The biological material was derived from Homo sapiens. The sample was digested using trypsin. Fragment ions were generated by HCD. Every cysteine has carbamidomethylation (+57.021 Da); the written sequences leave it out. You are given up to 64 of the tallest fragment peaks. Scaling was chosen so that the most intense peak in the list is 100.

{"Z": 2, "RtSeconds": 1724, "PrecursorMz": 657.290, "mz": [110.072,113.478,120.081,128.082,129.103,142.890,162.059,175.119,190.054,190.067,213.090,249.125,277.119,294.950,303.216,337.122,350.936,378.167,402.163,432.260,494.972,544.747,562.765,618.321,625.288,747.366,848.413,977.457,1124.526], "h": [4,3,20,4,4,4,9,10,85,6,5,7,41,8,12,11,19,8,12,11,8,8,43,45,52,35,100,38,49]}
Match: [+42.0106]-M[+15.9949]FETEADEKR
Chance of being right: 99%
Formula: C54H84N14O22S
Calculated mass: 1312.5605 Da
Backbone bonds with an ion: 8 of 9
Source protein: Regulator of G-protein signaling 3 (RGS3, P49796)
Location: 680-689
Species: Homo sapiens
Order not shown by the fragments: A6-D7
Annotated peaks: 848.41 y_7, 190.05 b_1, 625.29 p-CH4SO++, 1124.53 y_9, 618.32 y_5, 562.77 y_9++, 277.12 int. FE, 977.46 y_8, 747.37 y_6, 120.08 immonium F, 303.22 y_2, 337.12 b_2, 432.26 y_3, 175.12 y_1, 162.06 a_1, 378.17 int. FET, 249.13 int. FE-CO